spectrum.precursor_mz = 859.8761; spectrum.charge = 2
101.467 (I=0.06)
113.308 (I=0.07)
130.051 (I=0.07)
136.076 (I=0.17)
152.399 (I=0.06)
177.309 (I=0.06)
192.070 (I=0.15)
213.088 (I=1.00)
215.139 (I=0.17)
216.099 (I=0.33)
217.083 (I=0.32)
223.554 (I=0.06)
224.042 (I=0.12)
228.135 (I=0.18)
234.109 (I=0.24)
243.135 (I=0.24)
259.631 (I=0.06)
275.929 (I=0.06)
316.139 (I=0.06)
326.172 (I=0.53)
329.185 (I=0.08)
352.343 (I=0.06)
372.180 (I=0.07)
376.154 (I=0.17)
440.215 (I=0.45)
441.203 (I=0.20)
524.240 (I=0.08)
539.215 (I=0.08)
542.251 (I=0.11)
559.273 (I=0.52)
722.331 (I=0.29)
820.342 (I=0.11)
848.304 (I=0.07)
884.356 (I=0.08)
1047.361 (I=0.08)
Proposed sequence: IEESDM[Oxidation]YLYPDLNT, 0.90
Elemental formula: C75H111N15O29S | Explained intensity: 81% | Bond coverage: 5 of 13 | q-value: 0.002 | Protein: Glutamine synthetase (glnA, P12425) | Observed mass: 1717.738 Da | Stretches of unproven order: I1-E2, S4-L8, P10-L12, N13-T14
What each peak is: internal PD 213.088, internal PDL 326.172, y5 559.273, internal PDLN 440.215, y2-H2O 216.099, y2-NH3 217.083, y6 722.331, y2 234.109, b2 243.135, b4-H2O 441.203, internal LN 228.135, a2 215.139, internal YPD 376.154, imm Y 136.076, b7-CH4SO 820.342, y5-NH3 542.251, internal DM[Oxidation]YL 539.215, y3-H2O 329.185, b3 372.180

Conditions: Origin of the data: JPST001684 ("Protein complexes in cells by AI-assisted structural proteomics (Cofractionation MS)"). Sample species: Bacillus subtilis subsp. subtilis str. 168. Sample conditions: strain: 168. Proteins were digested with trypsin. Mass spectrometer: Q Exactive.